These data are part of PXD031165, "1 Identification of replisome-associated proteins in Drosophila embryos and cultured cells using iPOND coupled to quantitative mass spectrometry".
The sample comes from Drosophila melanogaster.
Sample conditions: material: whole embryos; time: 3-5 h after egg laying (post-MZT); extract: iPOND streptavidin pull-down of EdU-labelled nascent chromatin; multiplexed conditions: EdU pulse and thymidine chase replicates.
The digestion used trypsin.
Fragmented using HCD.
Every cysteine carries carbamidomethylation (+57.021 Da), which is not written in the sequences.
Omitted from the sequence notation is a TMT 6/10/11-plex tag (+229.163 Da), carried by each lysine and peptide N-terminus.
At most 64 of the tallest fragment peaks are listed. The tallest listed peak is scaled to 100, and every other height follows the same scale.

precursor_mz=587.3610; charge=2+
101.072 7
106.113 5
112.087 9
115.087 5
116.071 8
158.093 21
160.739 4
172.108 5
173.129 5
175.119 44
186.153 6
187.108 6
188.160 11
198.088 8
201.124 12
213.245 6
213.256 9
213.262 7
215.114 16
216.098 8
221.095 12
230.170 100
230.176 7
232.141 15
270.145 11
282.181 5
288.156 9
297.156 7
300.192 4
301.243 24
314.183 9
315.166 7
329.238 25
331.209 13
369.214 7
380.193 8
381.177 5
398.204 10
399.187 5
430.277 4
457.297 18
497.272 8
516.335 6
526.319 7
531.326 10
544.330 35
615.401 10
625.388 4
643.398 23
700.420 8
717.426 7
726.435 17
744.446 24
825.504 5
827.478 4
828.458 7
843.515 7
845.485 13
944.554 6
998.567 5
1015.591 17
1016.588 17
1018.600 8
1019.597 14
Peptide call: VQSVTVVGR, 99%
PTMs: only the fixed ones
Molecular formula: C48[13C]4H93N14[15N]O15
Calculated mass: 1172.7080 Da
Intensity explained: 74%
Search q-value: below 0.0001
Residues the ladder does not order: none
Ion assignments:
101.072: Imm-Q
112.087: Imm-R-NH3
158.093: y1-NH3
173.129: internal VT-CO
175.119: y1
187.108: internal SV
198.088: internal QS-H2O
201.124: internal VT
215.114: y2-NH3
216.098: internal QS
230.170: whole tag
232.141: y2
270.145: internal SVT-H2O
282.181: internal VTV-H2O
288.156: internal SVT
297.156: internal QSV-H2O
300.192: internal VTV
301.243: a1
314.183: y3-NH3
315.166: internal QSV
329.238: b1
331.209: y3
430.277: y4
457.297: b2
516.335: a3
526.319: b3-H2O
531.326: y5
544.330: b3
615.401: a4
625.388: b4-H2O
643.398: b4
717.426: y7
726.435: b5-H2O
744.446: b5
825.504: b6-H2O
827.478: y8-H2O
828.458: y8-NH3
843.515: b6
845.485: y8